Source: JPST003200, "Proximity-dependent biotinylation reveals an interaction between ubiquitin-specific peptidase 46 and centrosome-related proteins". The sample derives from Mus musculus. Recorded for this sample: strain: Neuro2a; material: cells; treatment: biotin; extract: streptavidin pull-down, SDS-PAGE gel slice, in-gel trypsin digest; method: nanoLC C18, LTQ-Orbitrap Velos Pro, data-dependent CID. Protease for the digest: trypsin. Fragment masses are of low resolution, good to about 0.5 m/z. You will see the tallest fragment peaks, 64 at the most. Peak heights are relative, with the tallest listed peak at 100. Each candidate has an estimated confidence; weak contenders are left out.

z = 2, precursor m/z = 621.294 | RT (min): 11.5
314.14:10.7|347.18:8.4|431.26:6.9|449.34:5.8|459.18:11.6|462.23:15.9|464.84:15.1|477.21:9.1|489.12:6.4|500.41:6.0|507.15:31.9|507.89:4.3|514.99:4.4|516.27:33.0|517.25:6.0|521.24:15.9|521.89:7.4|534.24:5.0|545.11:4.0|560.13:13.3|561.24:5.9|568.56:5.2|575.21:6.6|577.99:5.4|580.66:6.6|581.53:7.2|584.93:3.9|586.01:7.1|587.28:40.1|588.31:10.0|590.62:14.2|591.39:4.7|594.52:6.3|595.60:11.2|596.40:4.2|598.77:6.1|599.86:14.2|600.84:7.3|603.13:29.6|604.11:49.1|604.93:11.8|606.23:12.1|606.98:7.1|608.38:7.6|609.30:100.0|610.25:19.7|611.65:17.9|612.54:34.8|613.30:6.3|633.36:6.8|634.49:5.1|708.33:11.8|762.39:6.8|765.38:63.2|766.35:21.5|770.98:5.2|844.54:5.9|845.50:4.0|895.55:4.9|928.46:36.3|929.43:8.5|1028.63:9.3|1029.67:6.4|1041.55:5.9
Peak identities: y3 +GDR 347.18 | y4 +D 462.23 | y5 +F 609.30 | y6 +V 708.33 | y7 +G 765.38 | y8 +Y 928.46 | y8(2+) 464.84 | y9 +L 1041.55 | y9(2+) 521.24 | b3 +EAL 314.14 | b4 +Y 477.21 | b5 +G 534.24 | b6 +V 633.36 | b8 +FD 895.55 | b4-18 459.18 | b5-18 516.27 | b7-18 762.39 | a4 449.34 | precursor-18(2+) 612.54 | b5-18 iso1 517.25 | y5 iso1 610.25 | y7 iso1 766.35 | y8 iso1 929.43
Match: EALYGVFDGDR
Reliability: 99%
Not ruled out: none in contention
Calculated monoisotopic mass: 1240.5724 Da; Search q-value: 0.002; Source protein: PH domain leucine-rich repeat-containing protein phosphatase 1 (Phlpp1, Q8CHE4); Residues: 1159-1169; Protein's organism: Mus musculus; Neutral mass: 1240.573 Da; Order taken from the database: E1-A2, G9-R11